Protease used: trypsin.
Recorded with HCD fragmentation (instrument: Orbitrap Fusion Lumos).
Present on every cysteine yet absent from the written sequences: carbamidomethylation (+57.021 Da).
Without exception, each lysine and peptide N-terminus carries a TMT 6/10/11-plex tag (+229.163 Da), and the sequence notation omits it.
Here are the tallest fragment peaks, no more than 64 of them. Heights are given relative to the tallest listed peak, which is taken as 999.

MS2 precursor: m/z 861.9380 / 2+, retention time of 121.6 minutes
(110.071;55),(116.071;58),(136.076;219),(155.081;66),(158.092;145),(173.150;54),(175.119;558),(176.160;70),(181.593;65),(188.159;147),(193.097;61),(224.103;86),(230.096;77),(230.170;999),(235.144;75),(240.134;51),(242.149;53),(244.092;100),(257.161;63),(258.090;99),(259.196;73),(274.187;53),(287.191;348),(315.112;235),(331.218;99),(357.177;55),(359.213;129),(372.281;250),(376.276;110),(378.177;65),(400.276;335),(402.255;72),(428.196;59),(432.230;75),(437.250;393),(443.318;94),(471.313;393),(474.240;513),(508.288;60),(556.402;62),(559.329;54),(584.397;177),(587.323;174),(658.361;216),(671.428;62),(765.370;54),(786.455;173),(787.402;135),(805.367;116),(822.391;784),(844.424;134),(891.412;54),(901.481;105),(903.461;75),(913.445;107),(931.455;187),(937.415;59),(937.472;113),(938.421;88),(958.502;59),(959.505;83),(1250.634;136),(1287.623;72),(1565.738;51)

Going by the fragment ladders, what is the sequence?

With a charge of 2+, the precursor at m/z 861.9380 amounts to 1721.861 Da as a neutral molecule.

y ions: C-terminus first, starting mass water plus a proton (19.018):
y1 175.119: +156.101 = R
y? 508.288: +333.169 = residues not identified by this step
y? 765.370: +257.082 = tentatively C(+57.02) + P, or E + Q, order unknown
y? 822.391: +57.021 = G
y? 937.415: +115.024 = a mass that would fit D
From the last y ion up to MH+: 785.45 = residues not identified by this step

b series (read from the N-terminus; start 1.007, a proton):
b1 287.191: +286.184 = G with the terminal +229.16
b2 400.276: +113.085 = L/I
b3 471.313: +71.037 = A
b4 584.397: +113.084 = L/I
b5 671.428: +87.031 = S
b6 786.455: +115.027 = D
b7 901.481: +115.026 = a mass that would fit D
b8 958.502: +57.021 = G

Sequence with mass gaps: GLALSD(115.026 Da)G(257.082 Da)(333.169 Da)R. Leu and Ile weigh the same, so both are written L.

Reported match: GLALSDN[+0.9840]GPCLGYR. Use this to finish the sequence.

115.026: N[+0.9840], 115.027 by calculation
257.082: PC[+57.0215], 257.083 by calculation
333.169: LGY, 333.169 by calculation
The whole peptide comes to 1721.861 Da, against 1721.861 measured.

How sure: 0.99
What each peak is: {"Y immonium": 136.076, "int. GP": 155.081, "y(1)-NH3": 158.092, "y(1)": 175.119, "int. PC-CO": 230.096, "intact tag": 230.170, "int. PC": 258.090, "a(1)": 259.196, "b(1)": 287.191, "int. GPC": 315.112, "a(2)": 372.281, "y(3)-NH3": 378.177, "b(2)": 400.276, "int. GPCL": 428.196, "a(3)": 443.318, "b(3)": 471.313, "y(4)": 508.288, "a(4)": 556.402, "b(4)": 584.397, "b(5)": 671.428, "y(6)": 765.370, "b(6)": 786.455, "y(7)-NH3": 805.367, "y(7)": 822.391, "b(7)": 901.481, "y(8)": 937.415, "b(8)": 958.502}